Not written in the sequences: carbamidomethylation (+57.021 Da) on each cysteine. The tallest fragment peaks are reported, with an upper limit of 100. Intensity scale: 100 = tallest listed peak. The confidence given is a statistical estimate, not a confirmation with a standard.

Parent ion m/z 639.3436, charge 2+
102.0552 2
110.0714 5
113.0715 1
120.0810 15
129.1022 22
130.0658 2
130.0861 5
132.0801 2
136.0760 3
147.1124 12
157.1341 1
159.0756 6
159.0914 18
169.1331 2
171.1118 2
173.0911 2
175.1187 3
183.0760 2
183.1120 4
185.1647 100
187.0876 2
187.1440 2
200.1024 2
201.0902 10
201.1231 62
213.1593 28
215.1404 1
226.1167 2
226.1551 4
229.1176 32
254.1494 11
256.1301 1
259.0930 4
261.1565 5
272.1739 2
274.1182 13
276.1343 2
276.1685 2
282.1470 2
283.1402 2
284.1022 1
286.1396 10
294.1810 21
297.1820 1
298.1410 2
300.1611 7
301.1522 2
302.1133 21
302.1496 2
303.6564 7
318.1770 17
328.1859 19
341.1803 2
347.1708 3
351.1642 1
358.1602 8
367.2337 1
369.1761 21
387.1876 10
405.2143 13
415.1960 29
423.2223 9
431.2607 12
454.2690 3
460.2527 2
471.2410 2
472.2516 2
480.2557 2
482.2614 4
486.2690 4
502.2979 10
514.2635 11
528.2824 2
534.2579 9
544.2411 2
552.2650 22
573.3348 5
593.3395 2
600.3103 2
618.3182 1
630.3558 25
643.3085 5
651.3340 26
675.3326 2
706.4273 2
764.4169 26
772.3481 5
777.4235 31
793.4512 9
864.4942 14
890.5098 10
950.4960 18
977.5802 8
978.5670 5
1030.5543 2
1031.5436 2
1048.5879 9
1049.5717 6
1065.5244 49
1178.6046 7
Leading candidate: VIDWLVEEFK [0.99]
Error: +1.8 ppm; Bonds covered: 9 of 9; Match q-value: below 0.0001; Source protein: Chaperone protein DnaK (dnaK, O06942); Protein's organism: Streptococcus mutans; Precursor neutral mass: 1276.673 Da; Residues the ladder does not order: none
Ion assignments: y1 +K at 147.11, y2 +F at 294.18, y3 +E at 423.22, y4 +E at 552.27, y5 +V at 651.33, y6 +L at 764.42, y7 +W at 950.50, y8 +D at 1065.52, y9 +I at 1178.60, b2 +VI at 213.16, b3 +D at 328.19, b4 +W at 514.26, y1-18 at 129.10, y1-17 at 130.09, y2-18 at 276.17, y3-18 at 405.21, y4-18 at 534.26, a2 at 185.16, a4 at 486.27, int(ID-28) at 201.12, int(ID) at 229.12, int(EE) at 259.09, int(DW-28) at 274.12, int(DW) at 302.11, int(VEE) at 358.16, int(IDW) at 415.20, int(LVEE) at 471.24, int(IDWL) at 528.28, immonium E at 102.06, immonium F at 120.08, immonium W at 159.09

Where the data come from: The sample is from Streptococcus mutans serotype C. Experimental condition: material: cytoplasmic membrane; medium: Terleckyj defined medium; genotype: wild type. The peptides result from digestion with trypsin. The mass spectrometer was Q Exactive HF.